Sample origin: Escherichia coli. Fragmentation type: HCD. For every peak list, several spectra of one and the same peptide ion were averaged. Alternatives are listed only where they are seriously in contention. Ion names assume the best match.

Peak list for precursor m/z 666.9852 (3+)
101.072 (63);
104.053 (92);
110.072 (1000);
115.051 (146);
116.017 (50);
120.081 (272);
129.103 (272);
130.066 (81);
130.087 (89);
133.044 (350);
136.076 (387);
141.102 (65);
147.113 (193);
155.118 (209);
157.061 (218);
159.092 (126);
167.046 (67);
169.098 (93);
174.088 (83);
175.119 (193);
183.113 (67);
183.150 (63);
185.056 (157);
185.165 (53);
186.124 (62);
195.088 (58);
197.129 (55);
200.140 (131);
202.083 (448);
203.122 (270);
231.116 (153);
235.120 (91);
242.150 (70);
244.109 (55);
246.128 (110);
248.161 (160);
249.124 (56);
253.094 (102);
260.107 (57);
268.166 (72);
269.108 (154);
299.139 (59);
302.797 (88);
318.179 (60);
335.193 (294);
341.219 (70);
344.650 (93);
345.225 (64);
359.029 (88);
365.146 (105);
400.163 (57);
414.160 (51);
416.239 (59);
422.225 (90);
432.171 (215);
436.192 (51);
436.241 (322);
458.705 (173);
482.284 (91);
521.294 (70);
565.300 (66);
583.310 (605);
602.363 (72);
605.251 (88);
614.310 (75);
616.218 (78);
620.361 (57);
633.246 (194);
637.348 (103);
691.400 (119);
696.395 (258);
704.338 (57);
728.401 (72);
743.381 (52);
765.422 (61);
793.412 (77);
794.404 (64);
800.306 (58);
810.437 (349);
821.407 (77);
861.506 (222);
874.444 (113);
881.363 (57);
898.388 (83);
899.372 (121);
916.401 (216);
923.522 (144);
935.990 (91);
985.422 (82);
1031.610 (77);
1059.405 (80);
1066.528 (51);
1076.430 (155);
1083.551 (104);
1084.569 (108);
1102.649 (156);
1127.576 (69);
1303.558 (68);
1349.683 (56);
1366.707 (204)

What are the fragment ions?
147.113,y1
248.161,y2
335.193,y3
436.241,y4
583.310,y5
696.395,y6
810.437,y7
923.522,y8
1083.551,y9
1366.707,y12
202.083,b2
365.146,b3
633.246,b5
916.401,b8
458.705,b8++
1076.430,b9
1303.558,b11
129.103,y1-H2O
130.087,y1-NH3
565.300,y5-H2O
793.412,y7-NH3
1066.528,y9-NH3
1349.683,y12-NH3
743.381,y13-H2O++
185.056,b2-NH3
616.218,b5-NH3
800.306,b7-NH3
400.163,b7-H2O++
898.388,b8-H2O
899.372,b8-NH3
1059.405,b9-NH3
174.088,a2
605.251,a5
231.116,int. FT-H2O
235.120,int. HP
249.124,int. FT
260.107,int. VC(+57.02)
269.108,int. MH
341.219,int. LNI
432.171,int. YMH
104.053,imm. M
110.072,imm. H
120.081,imm. F
133.044,imm. C(cam)
136.076,imm. Y
794.404,y7-NH3 isotope
1084.569,y9 isotope

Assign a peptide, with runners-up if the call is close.
SNYMHPSVC(+57.02)LNIFTSTK (99%)

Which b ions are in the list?
b2, b3, b5, b8, b9 and b11.

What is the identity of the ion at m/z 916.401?
m/z 916.401 corresponds to b8, i.e. the first 8 residues (SNYMHPSV), charge 1+.

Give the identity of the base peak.
The peak at m/z 110.072 is assigned to imm. H, which represents the immonium ion of histidine.